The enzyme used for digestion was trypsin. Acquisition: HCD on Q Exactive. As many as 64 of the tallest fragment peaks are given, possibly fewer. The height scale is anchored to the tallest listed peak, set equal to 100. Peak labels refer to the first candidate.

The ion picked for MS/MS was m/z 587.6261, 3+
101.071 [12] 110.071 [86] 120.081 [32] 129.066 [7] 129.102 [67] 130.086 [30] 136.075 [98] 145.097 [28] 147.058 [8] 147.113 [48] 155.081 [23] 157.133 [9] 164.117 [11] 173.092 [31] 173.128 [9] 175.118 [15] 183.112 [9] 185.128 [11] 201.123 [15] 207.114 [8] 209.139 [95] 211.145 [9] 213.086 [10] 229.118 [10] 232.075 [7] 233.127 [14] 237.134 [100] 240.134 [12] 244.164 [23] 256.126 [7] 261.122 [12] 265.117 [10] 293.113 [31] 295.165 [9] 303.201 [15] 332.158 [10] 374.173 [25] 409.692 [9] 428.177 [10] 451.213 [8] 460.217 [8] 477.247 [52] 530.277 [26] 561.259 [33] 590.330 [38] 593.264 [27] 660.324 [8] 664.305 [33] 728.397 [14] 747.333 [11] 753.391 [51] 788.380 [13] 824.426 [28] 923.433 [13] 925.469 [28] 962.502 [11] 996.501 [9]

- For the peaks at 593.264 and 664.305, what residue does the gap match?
  The gap is 71.041, which matches alanine (A), residue mass 71.037.

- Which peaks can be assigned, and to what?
  internal GA-CO 101.071, immonium H 110.071, internal GA 129.066, y1-H2O+ 129.102, y1-NH3+ 130.086, immonium Y 136.075, internal AT-CO 145.097, y1+ 147.113, internal AT-H2O 155.081, internal AT 173.092, a2+ 209.139, internal PD 213.086, internal C(+71.04)G 232.075, b2+ 237.134, y3+ 303.201, b8-H2O++ 374.173, b9-H2O++ 409.692, internal PDSGA 428.177, y4-NH3+ 460.217, y4+ 477.247, y5+ 590.330, b6+ 593.264, b7+ 664.305, b8-H2O+ 747.333, y6+ 753.391, y7+ 824.426, y8+ 925.469, y9+ 996.501

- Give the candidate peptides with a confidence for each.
  HVPDSGATATAYLC(+71.04)GVK
Posterior probability: 0.90

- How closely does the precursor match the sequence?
  We calculate m/z 587.6260, so the error is +0.1 ppm.